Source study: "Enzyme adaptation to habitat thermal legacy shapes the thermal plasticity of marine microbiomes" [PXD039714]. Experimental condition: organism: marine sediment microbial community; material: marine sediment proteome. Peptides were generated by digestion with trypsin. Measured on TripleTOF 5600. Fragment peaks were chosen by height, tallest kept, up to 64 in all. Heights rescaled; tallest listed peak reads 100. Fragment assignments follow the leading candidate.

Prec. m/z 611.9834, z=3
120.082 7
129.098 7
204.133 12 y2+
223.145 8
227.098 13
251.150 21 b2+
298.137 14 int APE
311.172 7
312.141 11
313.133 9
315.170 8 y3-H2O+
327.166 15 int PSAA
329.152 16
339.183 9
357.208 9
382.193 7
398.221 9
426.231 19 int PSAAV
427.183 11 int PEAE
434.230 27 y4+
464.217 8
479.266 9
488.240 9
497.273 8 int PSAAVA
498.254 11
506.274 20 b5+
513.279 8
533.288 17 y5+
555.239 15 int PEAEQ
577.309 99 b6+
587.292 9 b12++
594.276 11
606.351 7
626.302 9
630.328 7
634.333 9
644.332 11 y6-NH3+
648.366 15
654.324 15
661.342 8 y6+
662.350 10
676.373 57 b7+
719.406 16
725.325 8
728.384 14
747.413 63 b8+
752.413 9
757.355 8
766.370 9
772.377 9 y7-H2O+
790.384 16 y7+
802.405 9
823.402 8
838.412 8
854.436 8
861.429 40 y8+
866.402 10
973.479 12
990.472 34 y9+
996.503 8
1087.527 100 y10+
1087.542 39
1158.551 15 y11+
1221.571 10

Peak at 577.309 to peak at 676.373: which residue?
The spacing of 99.064 matches valine (V), whose residue mass is 99.068.

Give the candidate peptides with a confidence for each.
HLPSAAVAPEAEQVTEGK
Estimated probability: 0.99